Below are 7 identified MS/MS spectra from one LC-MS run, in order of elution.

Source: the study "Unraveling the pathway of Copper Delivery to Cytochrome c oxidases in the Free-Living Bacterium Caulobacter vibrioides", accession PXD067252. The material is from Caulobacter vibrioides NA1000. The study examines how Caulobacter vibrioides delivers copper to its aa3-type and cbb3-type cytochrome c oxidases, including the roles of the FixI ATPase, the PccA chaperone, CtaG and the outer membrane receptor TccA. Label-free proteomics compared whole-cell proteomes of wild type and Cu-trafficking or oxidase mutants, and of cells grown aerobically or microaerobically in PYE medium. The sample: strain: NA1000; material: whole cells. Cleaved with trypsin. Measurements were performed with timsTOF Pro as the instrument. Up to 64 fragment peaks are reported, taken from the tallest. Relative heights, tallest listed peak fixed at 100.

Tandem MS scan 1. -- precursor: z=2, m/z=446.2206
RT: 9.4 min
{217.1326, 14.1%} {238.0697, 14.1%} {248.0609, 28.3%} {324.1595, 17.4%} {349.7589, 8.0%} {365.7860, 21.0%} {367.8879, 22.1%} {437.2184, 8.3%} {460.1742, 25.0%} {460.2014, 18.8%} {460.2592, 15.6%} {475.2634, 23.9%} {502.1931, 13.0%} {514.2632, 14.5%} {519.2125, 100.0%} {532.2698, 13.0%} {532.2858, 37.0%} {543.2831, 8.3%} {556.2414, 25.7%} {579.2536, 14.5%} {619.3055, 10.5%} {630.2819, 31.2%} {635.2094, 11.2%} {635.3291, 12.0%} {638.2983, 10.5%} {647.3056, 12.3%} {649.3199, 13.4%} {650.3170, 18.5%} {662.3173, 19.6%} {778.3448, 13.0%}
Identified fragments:
y5	519.2125
y6	647.3056
y6^2+	324.1595
y7	778.3448
y5-NH3	502.1931
y6-NH3	630.2819
a2	217.1326
parent-H2O^2+	437.2184
Possible identities:
1. LMKGDRGD | probable, 90%
Calculated mass: 890.4280 Da; Cleavages seen: 3 of 7; Protein match: SsrA-binding protein (smpB, B8H482)

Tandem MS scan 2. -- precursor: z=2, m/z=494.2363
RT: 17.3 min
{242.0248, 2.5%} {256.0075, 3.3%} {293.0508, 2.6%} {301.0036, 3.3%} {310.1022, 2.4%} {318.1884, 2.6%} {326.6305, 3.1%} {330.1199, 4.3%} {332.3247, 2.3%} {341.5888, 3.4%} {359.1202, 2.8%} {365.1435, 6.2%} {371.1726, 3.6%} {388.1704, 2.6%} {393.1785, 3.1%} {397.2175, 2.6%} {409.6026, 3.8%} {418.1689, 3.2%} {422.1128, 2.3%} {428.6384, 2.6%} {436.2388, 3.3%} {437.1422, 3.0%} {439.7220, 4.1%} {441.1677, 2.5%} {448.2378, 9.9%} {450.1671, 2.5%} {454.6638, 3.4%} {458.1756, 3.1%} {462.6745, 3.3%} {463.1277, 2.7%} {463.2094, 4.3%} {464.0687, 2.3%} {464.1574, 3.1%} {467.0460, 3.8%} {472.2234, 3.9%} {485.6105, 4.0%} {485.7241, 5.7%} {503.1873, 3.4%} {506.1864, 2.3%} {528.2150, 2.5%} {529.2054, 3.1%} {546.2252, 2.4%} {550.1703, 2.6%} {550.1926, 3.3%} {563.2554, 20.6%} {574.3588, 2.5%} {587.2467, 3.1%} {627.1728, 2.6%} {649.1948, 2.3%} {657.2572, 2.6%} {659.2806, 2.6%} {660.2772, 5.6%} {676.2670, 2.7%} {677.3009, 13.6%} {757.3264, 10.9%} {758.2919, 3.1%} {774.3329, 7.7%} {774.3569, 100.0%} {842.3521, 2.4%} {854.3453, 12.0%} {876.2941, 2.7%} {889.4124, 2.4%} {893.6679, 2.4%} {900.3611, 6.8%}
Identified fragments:
y4	448.2378
y5	563.2554
y6	677.3009
y7	774.3569
y5-NH3	546.2252
y6-H2O	659.2806
y6-NH3	660.2772
y7-NH3	757.3264
parent-NH3^2+	485.7241
int PNDMA	529.2054
Possible identities:
1. VNPNDMAAR | confident, 99%
Calculated mass: 986.4604 Da; Cleavages seen: 4 of 8; Protein match: Cytochrome bd-type quinol oxidase, subunit 1 cydA (cydA, A0A0H3C6B6)

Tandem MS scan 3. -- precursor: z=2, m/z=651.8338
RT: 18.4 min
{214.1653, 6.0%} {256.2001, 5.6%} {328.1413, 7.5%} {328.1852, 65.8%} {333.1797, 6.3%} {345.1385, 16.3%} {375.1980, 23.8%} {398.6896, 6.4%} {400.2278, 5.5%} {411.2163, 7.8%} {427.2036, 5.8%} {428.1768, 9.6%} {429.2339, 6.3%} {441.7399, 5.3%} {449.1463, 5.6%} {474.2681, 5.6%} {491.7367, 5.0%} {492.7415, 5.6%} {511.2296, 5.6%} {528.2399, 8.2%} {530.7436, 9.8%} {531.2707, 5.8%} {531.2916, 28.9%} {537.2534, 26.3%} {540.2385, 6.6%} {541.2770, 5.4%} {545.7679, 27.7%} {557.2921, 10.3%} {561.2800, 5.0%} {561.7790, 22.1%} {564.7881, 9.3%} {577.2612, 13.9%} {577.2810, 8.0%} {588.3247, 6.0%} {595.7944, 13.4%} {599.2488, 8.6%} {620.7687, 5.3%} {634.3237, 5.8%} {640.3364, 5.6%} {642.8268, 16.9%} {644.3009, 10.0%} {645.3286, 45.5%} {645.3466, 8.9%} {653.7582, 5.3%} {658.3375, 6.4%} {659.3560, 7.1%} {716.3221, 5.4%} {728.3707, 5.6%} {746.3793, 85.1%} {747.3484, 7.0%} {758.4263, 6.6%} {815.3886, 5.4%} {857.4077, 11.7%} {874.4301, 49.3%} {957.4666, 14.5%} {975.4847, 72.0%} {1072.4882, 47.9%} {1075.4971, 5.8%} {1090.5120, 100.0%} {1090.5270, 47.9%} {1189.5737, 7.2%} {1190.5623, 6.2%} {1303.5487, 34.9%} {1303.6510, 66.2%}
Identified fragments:
y3	375.1980
y4	474.2681
y5	531.2916
y6	645.3286
y7	746.3793
y8	874.4301
y9	975.4847
y10	1090.5120
y10^2+	545.7679
y11	1189.5737
b3	328.1852
b4	429.2339
b5	557.2921
b6	658.3375
y7-H2O	728.3707
y8-NH3	857.4077
y9-H2O	957.4666
y10-H2O	1072.4882
y10-NH3^2+	537.2534
b4-H2O	411.2163
b6-H2O	640.3364
parent-H2O^2+	642.8268
int DTQ	345.1385
Possible identities:
1. IVDTQTNGVAER | confident, 99%
Calculated mass: 1301.6575 Da; Cleavages seen: 9 of 11; Protein match: Arylamine N-acetyltransferase (CCNA_01634, A0A0H3C732)

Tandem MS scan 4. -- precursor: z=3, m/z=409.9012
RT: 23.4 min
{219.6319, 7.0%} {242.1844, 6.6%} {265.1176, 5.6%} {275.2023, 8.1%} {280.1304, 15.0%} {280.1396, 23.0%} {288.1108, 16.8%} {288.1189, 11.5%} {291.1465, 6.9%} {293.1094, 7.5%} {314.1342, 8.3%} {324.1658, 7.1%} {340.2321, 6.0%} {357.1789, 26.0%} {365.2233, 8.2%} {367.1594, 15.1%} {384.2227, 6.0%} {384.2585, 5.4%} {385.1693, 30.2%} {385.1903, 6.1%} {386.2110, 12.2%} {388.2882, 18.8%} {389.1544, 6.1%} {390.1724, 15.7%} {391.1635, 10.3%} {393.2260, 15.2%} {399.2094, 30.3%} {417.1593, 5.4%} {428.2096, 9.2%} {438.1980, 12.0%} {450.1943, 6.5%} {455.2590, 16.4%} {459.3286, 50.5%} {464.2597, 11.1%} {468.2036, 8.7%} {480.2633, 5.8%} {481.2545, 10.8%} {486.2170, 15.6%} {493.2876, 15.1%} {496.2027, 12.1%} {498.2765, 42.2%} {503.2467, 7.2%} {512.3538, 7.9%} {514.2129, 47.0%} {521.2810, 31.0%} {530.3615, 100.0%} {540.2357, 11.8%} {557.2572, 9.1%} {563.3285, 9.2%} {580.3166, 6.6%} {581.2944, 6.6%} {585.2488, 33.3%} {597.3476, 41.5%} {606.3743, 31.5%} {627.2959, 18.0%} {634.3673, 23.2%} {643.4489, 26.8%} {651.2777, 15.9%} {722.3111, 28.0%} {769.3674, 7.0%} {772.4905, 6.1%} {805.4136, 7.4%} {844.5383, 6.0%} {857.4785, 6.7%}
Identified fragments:
y2	275.2023
y3	388.2882
y4	459.3286
y5	530.3615
y6	643.4489
y7	772.4905
b4	385.1693
b6	585.2488
b8	769.3674
b3-H2O	280.1304
b4-H2O	367.1594
b5-H2O	438.1980
a6	557.2572
int ESA	288.1189
int PES	314.1342
int AALK	384.2585
int ESAE	417.1593
int PESAE	514.2129
int PESAEI	627.2959
Possible identities:
1. APESAEIAALKK | confident, 99%
Calculated mass: 1226.6871 Da; Cleavages seen: 7 of 11; Protein match: NAD(P) transhydrogenase subunit alpha part 1 (CCNA_03414, A0A0H3CC88)

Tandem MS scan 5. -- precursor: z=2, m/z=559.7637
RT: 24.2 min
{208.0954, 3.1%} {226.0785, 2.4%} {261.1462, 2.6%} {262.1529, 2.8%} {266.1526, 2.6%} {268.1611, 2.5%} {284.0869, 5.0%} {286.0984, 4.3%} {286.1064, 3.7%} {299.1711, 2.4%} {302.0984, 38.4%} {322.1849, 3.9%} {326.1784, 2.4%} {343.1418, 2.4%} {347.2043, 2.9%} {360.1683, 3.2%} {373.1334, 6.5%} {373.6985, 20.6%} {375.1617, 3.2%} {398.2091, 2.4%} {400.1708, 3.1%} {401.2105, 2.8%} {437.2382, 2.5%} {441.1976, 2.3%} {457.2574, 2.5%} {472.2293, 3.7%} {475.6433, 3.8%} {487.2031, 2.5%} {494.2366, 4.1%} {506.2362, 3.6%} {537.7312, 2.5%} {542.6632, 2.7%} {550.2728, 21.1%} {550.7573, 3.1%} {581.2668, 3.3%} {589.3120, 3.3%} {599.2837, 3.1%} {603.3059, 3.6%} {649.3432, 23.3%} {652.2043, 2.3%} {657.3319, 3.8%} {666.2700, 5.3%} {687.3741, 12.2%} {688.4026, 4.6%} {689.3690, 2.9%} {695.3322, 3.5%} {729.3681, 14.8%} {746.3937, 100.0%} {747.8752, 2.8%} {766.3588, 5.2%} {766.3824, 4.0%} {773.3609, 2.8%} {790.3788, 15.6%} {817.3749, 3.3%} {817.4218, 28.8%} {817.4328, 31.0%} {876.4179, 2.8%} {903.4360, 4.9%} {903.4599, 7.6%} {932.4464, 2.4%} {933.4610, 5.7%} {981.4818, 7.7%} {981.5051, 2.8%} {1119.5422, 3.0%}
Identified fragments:
y2	322.1849
y4	550.2728
y5	649.3432
y6	746.3937
y6^2+	373.6985
y7	817.4328
y8	932.4464
b3	302.0984
b4	373.1334
y6-NH3	729.3681
b3-H2O	284.0869
b7-NH3	666.2700
parent-H2O^2+	550.7573
Possible identities:
1. DADAPVNNFR | confident, 99%
Calculated mass: 1117.5152 Da; Cleavages seen: 6 of 9; Protein match: FMN-binding nitroreductase family enzyme (CCNA_00327, A0A0H3C5M4)

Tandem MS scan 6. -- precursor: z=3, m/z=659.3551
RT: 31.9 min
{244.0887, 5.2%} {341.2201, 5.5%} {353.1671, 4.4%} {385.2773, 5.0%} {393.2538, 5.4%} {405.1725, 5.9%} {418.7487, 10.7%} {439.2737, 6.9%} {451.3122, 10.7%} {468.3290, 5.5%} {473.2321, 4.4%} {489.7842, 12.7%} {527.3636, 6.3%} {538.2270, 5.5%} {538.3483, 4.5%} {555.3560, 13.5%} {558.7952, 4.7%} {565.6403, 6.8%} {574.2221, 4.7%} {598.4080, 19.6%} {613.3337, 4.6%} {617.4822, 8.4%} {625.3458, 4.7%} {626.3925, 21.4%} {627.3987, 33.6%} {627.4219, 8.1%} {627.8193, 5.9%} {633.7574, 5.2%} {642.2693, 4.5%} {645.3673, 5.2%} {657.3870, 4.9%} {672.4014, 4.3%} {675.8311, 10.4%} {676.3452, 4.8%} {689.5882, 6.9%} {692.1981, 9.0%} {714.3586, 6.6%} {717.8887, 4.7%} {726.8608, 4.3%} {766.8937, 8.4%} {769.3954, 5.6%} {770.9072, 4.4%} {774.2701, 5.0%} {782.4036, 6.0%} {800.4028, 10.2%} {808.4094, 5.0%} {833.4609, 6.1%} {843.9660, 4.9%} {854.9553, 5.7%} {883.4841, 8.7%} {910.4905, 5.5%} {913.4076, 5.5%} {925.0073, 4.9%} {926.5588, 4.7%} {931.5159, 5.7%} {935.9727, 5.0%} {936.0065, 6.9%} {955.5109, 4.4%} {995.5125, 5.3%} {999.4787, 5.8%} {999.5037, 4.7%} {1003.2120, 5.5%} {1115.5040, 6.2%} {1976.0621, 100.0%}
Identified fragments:
y3	393.2538
y9^2+	489.7842
y12^2+	675.8311
y17^2+	910.4905
b4	468.3290
b5	555.3560
b6	626.3925
b8	883.4841
y7-NH3	833.4609
b13-H2O^2+	676.3452
b14-H2O^2+	726.8608
a5	527.3636
parent	1976.0621
Possible identities:
1. RVLVSAPC[Carbamidomethyl]DGADKTIVFK | probable, 90%
Calculated mass: 1975.0561 Da; Cleavages seen: 7 of 17; Protein match: Glyceraldehyde 3-phosphate dehydrogenase (CCNA_03358, A0A0H3CEP3)

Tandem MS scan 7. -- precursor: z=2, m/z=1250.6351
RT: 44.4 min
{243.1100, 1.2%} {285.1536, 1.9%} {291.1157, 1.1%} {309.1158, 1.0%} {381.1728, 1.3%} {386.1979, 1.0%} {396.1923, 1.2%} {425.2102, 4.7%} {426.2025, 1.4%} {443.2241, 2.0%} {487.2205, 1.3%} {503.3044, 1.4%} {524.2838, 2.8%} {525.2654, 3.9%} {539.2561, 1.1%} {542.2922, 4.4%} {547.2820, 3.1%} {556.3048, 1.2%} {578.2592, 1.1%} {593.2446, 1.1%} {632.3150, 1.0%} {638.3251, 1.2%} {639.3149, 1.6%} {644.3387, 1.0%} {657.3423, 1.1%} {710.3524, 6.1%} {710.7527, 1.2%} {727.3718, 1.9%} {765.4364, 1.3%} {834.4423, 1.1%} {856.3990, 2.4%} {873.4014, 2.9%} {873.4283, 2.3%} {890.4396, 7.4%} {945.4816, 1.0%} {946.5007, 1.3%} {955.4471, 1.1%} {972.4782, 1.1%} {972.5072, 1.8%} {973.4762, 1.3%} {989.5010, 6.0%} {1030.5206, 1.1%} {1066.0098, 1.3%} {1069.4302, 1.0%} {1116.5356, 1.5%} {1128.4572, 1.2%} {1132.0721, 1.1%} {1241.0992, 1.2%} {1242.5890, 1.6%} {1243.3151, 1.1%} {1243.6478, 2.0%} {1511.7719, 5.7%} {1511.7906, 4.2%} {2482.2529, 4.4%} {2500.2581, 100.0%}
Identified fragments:
y6	765.4364
y9	1116.5356
y13	1511.7719
b3	243.1100
b5	443.2241
b6	542.2922
b8	727.3718
b9	890.4396
b10	989.5010
b5-H2O	425.2102
b5-NH3	426.2025
b6-H2O	524.2838
b6-NH3	525.2654
b7-H2O	638.3251
b7-NH3	639.3149
b8-NH3	710.3524
b9-NH3	873.4014
b10-NH3	972.4782
parent	2500.2581
int VNA	285.1536
b10-NH3 isotope	973.4762
Possible identities:
1. GNATVVNAYVPLANM[Oxidation]FGYVNTLR | probable, 90%
Calculated mass: 2499.2580 Da; Cleavages seen: 8 of 22; Protein match: Elongation factor G (fusA, B8H414)